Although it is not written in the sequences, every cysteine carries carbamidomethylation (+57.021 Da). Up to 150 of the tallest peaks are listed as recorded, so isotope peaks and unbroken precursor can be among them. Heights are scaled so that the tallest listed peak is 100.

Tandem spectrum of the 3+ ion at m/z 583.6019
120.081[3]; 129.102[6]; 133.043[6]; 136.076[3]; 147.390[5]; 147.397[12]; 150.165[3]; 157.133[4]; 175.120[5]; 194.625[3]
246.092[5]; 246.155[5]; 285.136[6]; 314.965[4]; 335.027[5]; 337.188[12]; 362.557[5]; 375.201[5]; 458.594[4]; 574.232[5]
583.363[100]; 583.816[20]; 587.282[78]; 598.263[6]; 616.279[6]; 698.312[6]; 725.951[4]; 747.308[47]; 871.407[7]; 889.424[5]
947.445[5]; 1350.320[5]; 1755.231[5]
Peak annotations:
imm F	120.081
imm C(cam)	133.043
y1	175.120
y2	246.155
b2	285.136
y3	375.201
y5	587.282
b5-H2O	598.263
b5	616.279
y6	747.308
b8-H2O	871.407
Best match: HFETTVSSLCPDEAR
Posterior probability: 99%
Molecular formula: C73H113N21O27S | Theoretical neutral mass: 1747.7835 Da | Error: +0.2 ppm | Explained intensity: 43% | Cleavages seen: 7 of 14 | Observed mass: 1747.784 Da | Order taken from the database: H1-F2, E3-T5, V6-L9, P11-D12

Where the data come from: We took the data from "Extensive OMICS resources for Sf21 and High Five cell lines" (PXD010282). Species listed for the study: Spodoptera frugiperda and Trichoplusia ni. Sample details: strain: High Five; material: cells; extract: tryptic peptides, high pH reversed-phase prefractionated; method: MaxQuant Andromeda peak list, HCD FTMS. The protein sample was treated with trypsin for digestion. Peaks come from MaxQuant's processed lists, in which most multiply charged fragments are given as 1+.